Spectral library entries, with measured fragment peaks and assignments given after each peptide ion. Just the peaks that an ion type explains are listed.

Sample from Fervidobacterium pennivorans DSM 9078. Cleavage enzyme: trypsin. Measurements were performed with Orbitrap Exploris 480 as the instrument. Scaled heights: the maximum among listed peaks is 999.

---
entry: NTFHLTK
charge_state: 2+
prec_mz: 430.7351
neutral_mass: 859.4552
productMz: [147.11, 129.10, 130.09, 188.10, 645.37, 120.08, 248.16, 361.24, 746.42, 498.30, 398.22, 216.10, 421.74, 373.71, 422.22, 386.18, 198.09, 500.23, 249.66]
RelativeIntensity: [999, 770, 302, 91, 76, 68, 67, 64, 60, 57, 51, 41, 32, 31, 27, 27, 22, 21, 21]
label: ["y1", "y1-H2O", "y1-NH3", "a2", "y5", "imm(F)", "y2", "y3", "y6", "y4", "int. FHL", "b2", "precursor-H2O(2+)", "y6(2+)", "precursor-NH3(2+)", "int. TFH", "b2-H2O", "b4", "y4(2+)"]
Confidence in the match: 0.99

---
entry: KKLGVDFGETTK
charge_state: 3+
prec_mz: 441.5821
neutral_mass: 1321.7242
productMz: [129.10, 120.08, 535.27, 143.12, 147.11, 682.34, 171.11, 130.09, 797.37, 349.20, 248.16, 312.69, 624.37, 478.25, 159.08, 370.28, 641.39, 187.07, 517.26, 460.24, 538.30, 341.67, 157.10, 526.38, 385.21, 331.20, 321.20]
RelativeIntensity: [999, 826, 697, 506, 344, 278, 251, 237, 210, 187, 173, 106, 99, 88, 75, 75, 75, 72, 71, 62, 58, 56, 52, 50, 48, 48, 45]
label: ["b2(2+)", "imm(F)", "y5", "int. LG-CO", "y1", "y6", "int. LG", "y1-NH3", "y7", "y3", "y2", "b6-NH3(2+)", "b6-NH3", "y4", "int. GE-CO", "b3", "b6", "int. GE", "y5-H2O", "y4-H2O", "b10(2+)", "y6(2+)", "int. GV", "b5", "int. LGVD", "y3-H2O", "b6(2+)"]
Confidence in the match: 0.99

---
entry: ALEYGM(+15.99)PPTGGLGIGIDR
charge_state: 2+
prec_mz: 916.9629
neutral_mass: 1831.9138
productMz: [1152.64, 576.82, 1055.58, 185.13, 884.97, 157.13, 857.48, 175.12, 1356.69, 1292.69, 314.17, 460.25, 630.36, 528.30, 1135.62, 136.08, 958.53, 1134.62, 534.26, 368.12, 681.29, 653.30, 1299.67, 506.26, 290.15, 350.13, 1455.76, 800.46, 1235.67, 205.06, 296.16, 243.13]
RelativeIntensity: [999, 453, 174, 125, 123, 91, 88, 88, 69, 68, 67, 53, 51, 48, 48, 48, 45, 44, 43, 41, 37, 29, 26, 25, 24, 24, 23, 23, 23, 22, 20, 20]
label: ["y12", "y12(2+)", "y11", "b2", "precursor-CH4SO(2+)", "a2", "y9", "y1", "y14", "y14-CH4SO", "b3", "y4", "y6", "y11(2+)", "y12-NH3", "imm(Y)", "y10", "y12-H2O", "b5", "int. YGM(+15.99)", "b6", "a6", "y13", "a5", "y2", "int. EYG", "y15-CH4SO", "y8", "y13-CH4SO", "int. GM(+15.99)", "b3-H2O", "int. LE"]
Confidence in the match: 0.99